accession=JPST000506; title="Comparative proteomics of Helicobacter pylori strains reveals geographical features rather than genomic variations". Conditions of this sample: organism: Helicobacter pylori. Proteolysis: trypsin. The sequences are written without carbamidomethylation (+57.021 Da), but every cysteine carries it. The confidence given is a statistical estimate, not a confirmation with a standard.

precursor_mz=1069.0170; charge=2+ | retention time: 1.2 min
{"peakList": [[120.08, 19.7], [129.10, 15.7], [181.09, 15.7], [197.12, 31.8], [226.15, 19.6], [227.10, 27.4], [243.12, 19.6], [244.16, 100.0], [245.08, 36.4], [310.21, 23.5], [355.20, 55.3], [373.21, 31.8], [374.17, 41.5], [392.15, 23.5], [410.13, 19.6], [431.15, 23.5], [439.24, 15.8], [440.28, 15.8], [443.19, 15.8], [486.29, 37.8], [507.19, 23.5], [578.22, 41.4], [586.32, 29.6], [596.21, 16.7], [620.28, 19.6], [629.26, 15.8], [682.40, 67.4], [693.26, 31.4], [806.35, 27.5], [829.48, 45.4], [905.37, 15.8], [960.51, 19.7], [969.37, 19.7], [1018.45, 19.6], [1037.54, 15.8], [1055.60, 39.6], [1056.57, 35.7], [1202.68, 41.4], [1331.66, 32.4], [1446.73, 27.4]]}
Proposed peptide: LPM(ox)FDADEFPEFPVIEPK
Estimated confidence: 99%
PTMs: oxidation on M3 | Molecular formula: C101H145N19O30S | Calculated mass: 2136.0125 Da | Precursor mass error: +3.2 ppm | Backbone bonds with an ion: 9 of 17 | Stretches of unproven order: L1-D5, E8-F9, P10-E11, P13-V14, P17-K18
Peak assignments:
244.16  y_2
355.20  y_3-18
373.21  y_3
374.17  int EFP
392.15  int DEF
486.29  y_4
620.28  b_5
682.40  y_6
693.26  int PM(ox)FDAD
806.35  b_7
829.48  y_7
1018.45  b_9-64
1055.60  y_9
1446.73  y_12